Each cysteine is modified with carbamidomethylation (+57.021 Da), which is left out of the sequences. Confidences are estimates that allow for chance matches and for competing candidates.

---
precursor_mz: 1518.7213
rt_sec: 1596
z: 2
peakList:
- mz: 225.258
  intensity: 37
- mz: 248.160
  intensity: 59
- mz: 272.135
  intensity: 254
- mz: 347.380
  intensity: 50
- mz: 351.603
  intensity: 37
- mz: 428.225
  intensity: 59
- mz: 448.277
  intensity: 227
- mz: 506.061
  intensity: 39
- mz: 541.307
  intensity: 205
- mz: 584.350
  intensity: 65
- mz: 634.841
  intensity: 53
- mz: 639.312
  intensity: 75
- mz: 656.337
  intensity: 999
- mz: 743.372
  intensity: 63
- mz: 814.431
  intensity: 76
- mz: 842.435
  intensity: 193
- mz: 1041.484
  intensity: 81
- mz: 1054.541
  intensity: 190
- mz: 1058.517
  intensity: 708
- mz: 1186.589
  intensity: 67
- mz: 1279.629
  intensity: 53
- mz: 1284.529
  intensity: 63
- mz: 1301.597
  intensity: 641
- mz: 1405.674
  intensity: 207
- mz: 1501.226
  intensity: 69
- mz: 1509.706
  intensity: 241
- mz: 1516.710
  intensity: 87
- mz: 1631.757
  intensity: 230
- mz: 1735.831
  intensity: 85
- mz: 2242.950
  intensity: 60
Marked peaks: 248.16 is y2, 448.28 is y4, 1054.54 is y10, 1405.67 is y13, 1735.83 is y16, 272.14 is b2, 428.23 is b4, 541.31 is b5, 656.34 is b6, 743.37 is b7, 842.44 is b8, 1058.52 is b10, 1186.59 is b11, 1301.60 is b12, 1516.71 is b14, 1631.76 is b15, 639.31 is b6-NH3, 1041.48 is b10-NH3, 1509.71 is precursor-H2O++
Putative IDs:
  RDGVLDSVTDQDSKDSTYSMSSTLSLTK | 0.99
Mods: none | Formula: C124H206N34O52S | Monoisotopic mass: 3035.4241 Da | Mass error: +1.3 ppm | Share of listed intensity explained: 89% | Bonds covered: 14 of 27

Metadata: The origin of the sample is Glycine max. Stem protein extract; anti-GFP magnetic bead co-IP; on-bead trypsin digestion; HLB cleanup; Easy-nLC 1000 C18 nano-LC, 150 min gradient; Q Exactive top-10 DDA, m/z 300–2000. Experimental condition: strain: Williams 82; material: stem; genotype: GmIFS2-YFP transgenic; treatment: Sclerotinia sclerotiorum infection; extract: anti-GFP co-immunoprecipitation. Digest: trypsin. Mass spectrometer: Q Exactive.